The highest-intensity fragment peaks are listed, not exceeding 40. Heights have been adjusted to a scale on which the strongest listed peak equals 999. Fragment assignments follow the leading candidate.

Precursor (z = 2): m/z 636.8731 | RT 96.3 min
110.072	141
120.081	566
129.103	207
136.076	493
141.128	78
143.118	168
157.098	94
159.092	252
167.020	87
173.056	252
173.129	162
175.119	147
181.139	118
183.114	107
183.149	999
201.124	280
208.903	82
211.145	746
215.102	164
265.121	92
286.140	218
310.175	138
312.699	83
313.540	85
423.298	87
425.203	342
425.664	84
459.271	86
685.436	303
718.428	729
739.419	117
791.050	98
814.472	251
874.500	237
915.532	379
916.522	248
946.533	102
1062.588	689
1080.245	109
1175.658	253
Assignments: y_1 175.119 | y_4 459.271 | y_6 685.436 | y_8 915.532 | y_9 1062.588 | y_10 1175.658 | b_2 211.145 | b_7 814.472 | a_2 183.149 | imm F 120.081
Peptide call: PLFTELLNGIR, probability 0.90
Formula: C59H97N15O16
Theoretical neutral mass: 1271.7238 Da
Precursor error: +6.2 ppm
Explained intensity: 45%
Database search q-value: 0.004
Protein match: Stalled ribosome sensor GCN1 (GCN1, Q92616)
Protein positions: 2383-2393
Species: Homo sapiens
Precursor neutral mass: 1271.732 Da
Peptide ends: one end was not made by the enzyme
Stretches of unproven order: T4-E5, N8-I10

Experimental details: The sample was obtained from Homo sapiens. Quantitative proteomic characterization of stomach (gastric) cancer cell lines using a SILAC-labelled reference proteome as an internal standard. Several gastric cancer cell lines (SNU-1, SNU-5, SNU-16, MKN-45, MKN-74) were analysed with replicates and peptide fractionation. Sample details: strain: SNU-1; material: cells; health: stomach cancer; fraction: fraction 7. The enzyme used for digestion was trypsin. Spectra were acquired by HCD fragmentation; the instrument was Q Exactive.